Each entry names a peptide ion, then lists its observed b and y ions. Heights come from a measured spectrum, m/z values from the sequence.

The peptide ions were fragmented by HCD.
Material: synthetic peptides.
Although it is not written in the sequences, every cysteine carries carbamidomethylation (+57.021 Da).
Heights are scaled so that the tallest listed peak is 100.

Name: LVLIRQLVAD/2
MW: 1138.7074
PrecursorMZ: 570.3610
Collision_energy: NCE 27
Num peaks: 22
134.0448 20 y1
205.0819 89 y2
213.1598 69 b2
304.1503 13 y3
326.2438 17 b3
362.2474 18 b6 2+
417.2344 1 y4
418.7895 32 b7 2+
439.3279 2 b4
464.2847 7 y8 2+
468.3237 15 b8 2+
503.8422 5 b9 2+
545.2930 1 y5
595.4290 6 b5
701.3940 20 y6
723.4875 36 b6
814.4781 28 y7
836.5717 61 b7
927.5622 100 y8
935.6401 83 b8
1006.6772 5 b9
1026.6306 6 y9

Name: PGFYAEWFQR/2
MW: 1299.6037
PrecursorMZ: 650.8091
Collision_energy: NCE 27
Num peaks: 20
155.0815 59 b2
175.1190 12 y1
302.1499 62 b3
303.1775 8 y2
450.2459 21 y3
465.2133 21 b4
500.2378 3 y7 2+
536.2504 14 b5
573.7720 3 y8 2+
602.2827 1 y9 2+
636.3253 48 y4
665.2930 13 b6
765.3679 54 y5
836.4050 100 y6
851.3723 5 b7
998.4407 3 b8
999.4683 85 y7
1126.4993 2 b9
1146.5367 40 y8
1203.5582 67 y9

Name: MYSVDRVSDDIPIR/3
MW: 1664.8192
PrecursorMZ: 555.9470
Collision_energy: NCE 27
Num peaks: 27
175.1190 1 y1
193.1315 1 y3 2+
249.6736 1 y4 2+
288.2030 1 y2
295.1111 8 b2
376.6734 1 b6 2+
382.1431 2 b3
385.2558 6 y3
408.2165 1 y7 2+
426.2076 1 b7 2+
469.7237 1 b8 2+
481.2115 1 b4
498.3398 9 y4
535.8013 3 y9 2+
584.7506 1 b10 2+
593.3148 5 y10 2+
613.3668 3 y5
642.8489 8 y11 2+
686.3650 100 y12 2+
728.3937 1 y6
752.3396 1 b6
767.8966 41 y13 2+
815.4258 1 y7
851.4080 1 b7
914.4942 1 y8
1168.4939 1 b10
1281.5780 1 b11

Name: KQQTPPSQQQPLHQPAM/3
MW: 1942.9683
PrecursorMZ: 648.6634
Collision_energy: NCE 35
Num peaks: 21
150.0583 58 y1
221.0954 15 y2
257.1608 13 b2
292.1635 11 b5 2+
318.1482 43 y3
340.6899 6 b6 2+
385.2194 17 b3
397.2049 13 y7 2+
446.2068 11 y4
486.2671 100 b4
512.2645 19 b9 2+
576.2938 9 b10 2+
583.2657 12 y5
749.8917 8 b13 2+
767.4046 26 b7
793.4025 54 y7
813.9210 15 b14 2+
895.4632 21 b8
897.9659 4 b16 2+
1023.5218 12 b9
1151.5803 7 b10

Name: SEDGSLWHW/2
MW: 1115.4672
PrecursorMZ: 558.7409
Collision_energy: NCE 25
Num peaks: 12
205.0972 24 y1
217.0819 58 b2
332.1089 14 b3
342.1561 17 y2
389.1303 2 b4
476.1623 2 b5
515.2249 2 y8 2+
528.2354 17 y3
641.3195 12 y4
728.3515 7 y5
785.3729 28 y6
900.3999 100 y7

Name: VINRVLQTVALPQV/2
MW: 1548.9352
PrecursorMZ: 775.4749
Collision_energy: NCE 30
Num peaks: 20
118.0863 1 y1
213.1598 1 b2
246.1448 6 y2
343.1976 100 y3
412.2610 1 b7 2+
456.2816 6 y4
462.7849 4 b8 2+
483.3038 1 b4
512.3191 3 b9 2+
527.3188 1 y5
547.8376 3 b10 2+
582.3722 1 b5
612.3771 1 y11 2+
652.9061 1 b12 2+
695.4563 3 b6
823.5148 3 b7
924.5625 3 b8
1023.6309 6 b9
1094.6681 17 b10
1207.7521 78 b11

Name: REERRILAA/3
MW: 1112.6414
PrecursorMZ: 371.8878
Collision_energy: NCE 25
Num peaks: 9
161.0921 10 y2
286.1510 44 b2
350.2348 22 y6 2+
364.2015 5 b5 2+
414.7561 100 y7 2+
415.1936 7 b3
477.2856 7 b7 2+
479.2774 4 y8 2+
512.8041 4 b8 2+

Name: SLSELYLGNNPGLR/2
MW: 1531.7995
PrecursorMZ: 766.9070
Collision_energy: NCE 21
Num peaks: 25
175.1190 5 y1
201.1234 5 b2
288.1554 4 b3
288.2030 1 y2
345.2245 3 y3
417.1980 11 b4
442.2773 35 y4
530.2820 23 b5
556.3202 12 y5
558.8116 3 y10 2+
623.3329 3 y11 2+
666.8489 22 y12 2+
670.3631 18 y6
693.3454 27 b6
723.3910 1 y13 2+
727.3846 100 y7
806.4294 24 b7
840.4686 61 y8
863.4509 7 b8
977.4938 4 b9
1003.5320 62 y9
1091.5367 14 b10
1116.6160 14 y10
1245.6586 4 y11
1332.6907 5 y12

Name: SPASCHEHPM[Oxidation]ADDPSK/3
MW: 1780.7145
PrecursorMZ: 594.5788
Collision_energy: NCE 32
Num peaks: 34
147.1128 15 y1
185.0921 29 b2
234.1448 15 y2
256.1292 12 b3
331.1976 100 y3
343.1612 3 b4
438.6920 19 y8 2+
446.2245 6 y4
453.6798 3 b8 2+
502.2061 1 b9 2+
503.1919 1 b5
507.2215 2 y9 2+
561.2515 1 y5
571.7428 1 y10 2+
575.7239 3 b10 2+
611.2424 2 b11 2+
632.2886 4 y6
640.2722 6 y11 2+
668.7559 4 b12 2+
720.2875 6 y12 2+
726.2693 42 b13 2+
763.8036 21 y13 2+
769.2933 5 b7
774.7957 2 b14 2+
779.3240 2 y7
799.3221 25 y14 2+
818.3118 2 b15 2+
847.8485 2 y15 2+
876.3768 9 y8
906.3523 14 b8
1003.4050 1 b9
1013.4357 2 y9
1142.4783 1 y10
1279.5372 1 y11

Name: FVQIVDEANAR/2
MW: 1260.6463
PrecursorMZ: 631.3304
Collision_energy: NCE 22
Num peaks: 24
175.1190 3 y1
246.1561 5 y2
247.1441 37 b2
338.1565 1 y6 2+
360.1990 10 y3
375.2027 98 b3
387.6907 7 y7 2+
431.2361 15 y4
444.2327 1 y8 2+
488.2867 41 b4
508.2620 86 y9 2+
557.7962 8 y10 2+
560.2787 17 y5
587.3552 22 b5
675.3057 81 y6
702.3821 4 b6
774.3741 100 y7
831.4247 3 b7
887.4581 67 y8
902.4618 3 b8
1015.5167 41 y9
1016.5048 17 b9
1087.5419 1 b10
1114.5851 1 y10

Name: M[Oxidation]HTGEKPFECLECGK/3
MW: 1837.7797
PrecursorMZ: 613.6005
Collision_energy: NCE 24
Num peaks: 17
147.1128 24 y1
204.1343 9 y2
285.1016 41 b2
364.1649 14 y3
386.1493 11 b3
399.1842 5 b7 2+
493.2075 4 y4
570.2466 21 y9 2+
606.2916 10 y5
634.2941 7 y10 2+
700.3083 9 b6
727.3262 44 y12 2+
766.3222 9 y6
777.8500 100 y13 2+
846.3795 15 y14 2+
895.3648 9 y7
1139.4860 12 y9